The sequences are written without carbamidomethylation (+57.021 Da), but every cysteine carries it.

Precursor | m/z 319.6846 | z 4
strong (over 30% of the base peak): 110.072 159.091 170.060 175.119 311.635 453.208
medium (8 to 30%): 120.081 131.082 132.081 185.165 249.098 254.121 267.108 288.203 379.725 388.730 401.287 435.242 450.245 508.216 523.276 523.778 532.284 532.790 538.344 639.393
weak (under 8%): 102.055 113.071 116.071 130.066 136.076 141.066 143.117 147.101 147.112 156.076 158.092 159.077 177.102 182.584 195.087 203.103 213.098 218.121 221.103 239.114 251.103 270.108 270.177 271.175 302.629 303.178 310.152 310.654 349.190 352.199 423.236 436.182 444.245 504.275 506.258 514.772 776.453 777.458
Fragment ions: [(175.119, "y_1"), (288.203, "y_2"), (401.287, "y_3"), (538.344, "y_4"), (639.393, "y_5"), (776.453, "y_6"), (388.730, "y_6++"), (532.284, "y_9++"), (158.092, "y_1-NH3"), (271.175, "y_2-NH3"), (379.725, "y_6-H2O++"), (444.245, "y_7-H2O++"), (523.276, "y_9-H2O++"), (523.778, "y_9-NH3++"), (185.165, "a_2"), (352.199, "internal THI"), (102.055, "immonium E"), (110.072, "immonium H"), (532.790, "y_9++ iso1")]
Ranking:
- VLGTEHTHILR [secure, 99%]
PTMs: none
Formula: C56H94N18O16
Calculated monoisotopic mass: 1274.7095 Da
Error: -0.2 ppm
Explained intensity: 32%
Cleavages seen: 7 of 10
Order not fixed by the main ion series: V1-L2, G3-E5

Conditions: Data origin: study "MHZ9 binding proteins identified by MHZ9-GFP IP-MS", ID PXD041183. Material from Oryza sativa was analysed. Conditions of this sample: material: etiolated seedlings; treatment: ethylene; dose: 10 μL/L; time: 8 h ethylene, 2-day-old seedlings; extract: GFP-Trap immunoprecipitation. The peptides come from proteins digested with trypsin. The instrument was Q Exactive.